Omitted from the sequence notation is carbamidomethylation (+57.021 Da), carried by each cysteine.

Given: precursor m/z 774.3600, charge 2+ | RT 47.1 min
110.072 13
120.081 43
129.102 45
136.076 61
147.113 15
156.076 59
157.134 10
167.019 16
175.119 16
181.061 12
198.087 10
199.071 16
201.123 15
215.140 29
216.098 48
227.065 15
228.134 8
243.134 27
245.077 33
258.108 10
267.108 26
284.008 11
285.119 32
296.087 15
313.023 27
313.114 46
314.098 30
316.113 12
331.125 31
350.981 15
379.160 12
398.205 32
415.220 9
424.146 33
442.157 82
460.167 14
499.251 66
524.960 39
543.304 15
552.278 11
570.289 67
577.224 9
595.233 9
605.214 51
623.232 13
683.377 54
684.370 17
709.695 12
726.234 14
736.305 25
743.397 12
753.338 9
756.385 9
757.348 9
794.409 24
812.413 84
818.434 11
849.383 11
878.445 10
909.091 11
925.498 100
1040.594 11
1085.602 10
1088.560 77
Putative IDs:
  EDSQYLELATLEH (confidence 0.90)
Modifications: none
Elemental formula: C67H102N16O26
Theoretical neutral mass: 1546.7151 Da
Precursor error: -6.2 ppm
Explained intensity: 69%
Backbone bonds with an ion: 10 of 12
Source protein: Mitochondrial potassium channel (CCDC51, Q96ER9)
Residues: 143-155
Species: Homo sapiens
Precursor neutral mass: 1546.705 Da
Order taken from the database: E1-D2, S3-Q4
Peak assignments:
110.072 13 Imm-H
120.081 43 unassigned
129.102 45 unassigned
136.076 61 Imm-Y
147.113 15 unassigned
156.076 59 y1
157.134 10 unassigned
167.019 16 unassigned
175.119 16 unassigned
181.061 12 unassigned
198.087 10 internal SQ-H2O
199.071 16 unassigned
201.123 15 unassigned
215.140 29 internal TL
216.098 48 internal SQ
227.065 15 b2-H2O
228.134 8 unassigned
243.134 27 internal LE
245.077 33 b2
258.108 10 unassigned
267.108 26 y2-H2O
284.008 11 unassigned
285.119 32 y2
296.087 15 unassigned
313.023 27 unassigned
313.114 46 internal DSQ-H2O
314.098 30 b3-H2O
316.113 12 unassigned
331.125 31 internal DSQ
350.981 15 unassigned
379.160 12 internal SQY
398.205 32 y3
415.220 9 internal ELAT
424.146 33 unassigned
442.157 82 b4-H2O
460.167 14 b4
499.251 66 y4
524.960 39 unassigned
543.304 15 unassigned
552.278 11 y5-H2O
570.289 67 y5
577.224 9 unassigned
595.233 9 a5
605.214 51 b5-H2O
623.232 13 b5
683.377 54 y6
684.370 17 unassigned
709.695 12 unassigned
726.234 14 unassigned
736.305 25 b6
743.397 12 unassigned
753.338 9 unassigned
756.385 9 unassigned
757.348 9 unassigned
794.409 24 y7-H2O
812.413 84 y7
818.434 11 unassigned
849.383 11 unassigned
878.445 10 unassigned
909.091 11 unassigned
925.498 100 y8
1040.594 11 unassigned
1085.602 10 unassigned
1088.560 77 y9

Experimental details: Material from Homo sapiens was analysed. The technique used to fragment the peptides was HCD.